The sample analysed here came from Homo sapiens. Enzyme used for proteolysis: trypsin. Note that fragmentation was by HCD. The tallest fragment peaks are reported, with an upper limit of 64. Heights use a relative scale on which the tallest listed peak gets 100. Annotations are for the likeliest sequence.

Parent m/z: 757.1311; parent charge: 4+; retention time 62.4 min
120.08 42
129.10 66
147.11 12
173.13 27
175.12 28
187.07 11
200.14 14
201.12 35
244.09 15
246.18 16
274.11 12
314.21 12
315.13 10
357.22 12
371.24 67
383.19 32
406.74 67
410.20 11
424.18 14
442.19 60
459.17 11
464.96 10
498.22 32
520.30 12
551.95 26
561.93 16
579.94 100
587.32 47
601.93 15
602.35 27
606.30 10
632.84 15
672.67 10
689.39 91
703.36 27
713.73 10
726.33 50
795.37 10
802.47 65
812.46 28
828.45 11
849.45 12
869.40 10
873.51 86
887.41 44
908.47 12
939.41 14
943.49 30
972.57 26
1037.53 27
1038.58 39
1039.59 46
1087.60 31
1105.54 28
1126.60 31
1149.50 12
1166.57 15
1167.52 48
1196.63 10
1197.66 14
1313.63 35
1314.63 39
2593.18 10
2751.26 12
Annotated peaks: 689.39 -> y6, 873.51 -> y8, 129.10 -> y1-H2O, 802.47 -> y7, 887.41 -> b9, 201.12 -> b2, 498.22 -> PGLDD internal, 383.19 -> VGEP internal, 1087.60 -> y10, 173.13 -> a2, 602.35 -> y5, 972.57 -> y9, 246.18 -> y2, 274.11 -> SGE internal, 357.22 -> y3-H2O, 849.45 -> y16++, 147.11 -> y1, 459.17 -> DDLD internal, 869.40 -> b9-H2O
Top candidate: LSQSGEVGEPAGTDPGLDDLDVALSNLEVK 0.90
PTMs: none | Formula: C128H209N33O51 | Monoisotopic mass: 3024.4775 Da | Mass error: +5.9 ppm | Explained intensity: 36% | Protein: Fermitin family homolog 3 (FERMT3, Q86UX7) | Residues: 304-333 | Order not shown by the fragments: L1-S2, Q3-E9, P10-D14, P15-L20, N26-E28